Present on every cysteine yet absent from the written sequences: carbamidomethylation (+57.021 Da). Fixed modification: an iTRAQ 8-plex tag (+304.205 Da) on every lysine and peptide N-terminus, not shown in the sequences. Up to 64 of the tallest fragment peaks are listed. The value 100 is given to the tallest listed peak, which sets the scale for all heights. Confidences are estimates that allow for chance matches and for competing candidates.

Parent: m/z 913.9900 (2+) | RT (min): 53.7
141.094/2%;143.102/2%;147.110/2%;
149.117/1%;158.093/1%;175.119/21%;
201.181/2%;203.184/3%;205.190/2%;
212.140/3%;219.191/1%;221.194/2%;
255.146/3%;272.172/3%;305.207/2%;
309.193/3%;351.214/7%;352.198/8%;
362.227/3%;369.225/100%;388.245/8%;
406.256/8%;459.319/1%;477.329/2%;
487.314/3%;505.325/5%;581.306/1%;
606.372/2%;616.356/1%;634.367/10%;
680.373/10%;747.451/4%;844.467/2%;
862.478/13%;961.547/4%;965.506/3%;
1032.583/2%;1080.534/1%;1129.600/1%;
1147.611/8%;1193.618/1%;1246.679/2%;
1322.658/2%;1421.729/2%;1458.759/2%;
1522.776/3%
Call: TVELDVADVPDPPR
Estimated probability: 99%
Calculated mass: 1825.9728 Da; Mass error: -4.0 ppm; Intensity explained: 85%; Bond coverage: 12 of 13; Precursor neutral mass: 1825.965 Da; Order not fixed by the main ion series: P10-D11
Ion assignments:
ion	m/z
y1-17	158.093
y1	175.119
y2-17	255.146
y2	272.172
y3-18	351.214
y3-17	352.198
y3	369.225
b1	406.256
a2	477.329
b2-18	487.314
b2	505.325
y5	581.306
a3	606.372
b3-18	616.356
b3	634.367
y6	680.373
b4	747.451
b5-18	844.467
b5	862.478
b6	961.547
y9	965.506
b7	1032.583
y10	1080.534
b8-18	1129.600
b8	1147.611
y11	1193.618
b9	1246.679
y12	1322.658
y13	1421.729
b11	1458.759

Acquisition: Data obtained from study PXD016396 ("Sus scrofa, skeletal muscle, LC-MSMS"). The sample was sourced from Sus scrofa domesticus. The sample: run type: fraction series; strain: Duroc x Landrace x Large White crossbred; material: longissimus dorsi skeletal muscle; multiplexed diets: control (1.31% lysine), lysine deficiency (0.83% lysine), lysine rescue, pooled reference; fraction: 8. enzyme=trypsin. The measurements used Orbitrap Fusion as the mass spectrometer and HCD for fragmentation.